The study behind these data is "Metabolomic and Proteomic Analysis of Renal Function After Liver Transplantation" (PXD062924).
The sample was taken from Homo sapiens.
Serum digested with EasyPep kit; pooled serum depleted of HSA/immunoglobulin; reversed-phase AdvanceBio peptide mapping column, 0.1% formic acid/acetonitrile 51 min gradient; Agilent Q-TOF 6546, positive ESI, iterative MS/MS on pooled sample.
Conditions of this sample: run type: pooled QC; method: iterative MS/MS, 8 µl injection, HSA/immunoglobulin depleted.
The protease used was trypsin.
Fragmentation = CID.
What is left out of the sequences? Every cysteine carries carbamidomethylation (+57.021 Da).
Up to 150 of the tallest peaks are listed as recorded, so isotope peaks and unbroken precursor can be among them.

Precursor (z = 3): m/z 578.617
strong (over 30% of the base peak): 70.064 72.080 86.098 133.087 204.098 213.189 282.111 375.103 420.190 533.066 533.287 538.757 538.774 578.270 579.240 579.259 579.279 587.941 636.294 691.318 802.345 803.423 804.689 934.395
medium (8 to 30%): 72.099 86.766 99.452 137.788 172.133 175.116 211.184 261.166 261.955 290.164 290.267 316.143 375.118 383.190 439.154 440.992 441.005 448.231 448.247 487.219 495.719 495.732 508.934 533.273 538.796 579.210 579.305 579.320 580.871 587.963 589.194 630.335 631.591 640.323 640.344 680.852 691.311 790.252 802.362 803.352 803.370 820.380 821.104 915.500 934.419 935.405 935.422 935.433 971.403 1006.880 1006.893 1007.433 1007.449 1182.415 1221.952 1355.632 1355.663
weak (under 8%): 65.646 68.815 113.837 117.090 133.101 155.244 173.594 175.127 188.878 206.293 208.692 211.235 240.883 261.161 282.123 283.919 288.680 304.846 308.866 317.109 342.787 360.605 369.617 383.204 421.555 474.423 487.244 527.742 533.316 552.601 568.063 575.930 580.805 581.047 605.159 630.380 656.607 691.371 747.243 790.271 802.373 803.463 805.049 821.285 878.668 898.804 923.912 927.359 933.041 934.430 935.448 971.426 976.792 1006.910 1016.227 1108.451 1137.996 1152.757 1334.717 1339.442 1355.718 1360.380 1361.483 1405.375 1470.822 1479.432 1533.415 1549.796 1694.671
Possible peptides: {"(+26.02)-YVMLPVADQDQCIR": 0.85}
Mods: an acetaldehyde adduct on the N-terminus; Bonds covered: 7 of 13; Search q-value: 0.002; Organism: Homo sapiens; Precursor neutral mass: 1732.829 Da
Annotated peaks:
72.08  imm V
70.06  imm P
802.35  y6-17
86.10  imm L/I
420.19  b3
934.40  y7
691.32  y5
803.35  y6-17 iso1
630.34  b5
448.23  y3
935.41  y7 iso1
383.19  internal-PVAD
175.12  y1
533.27  b4
261.16  a2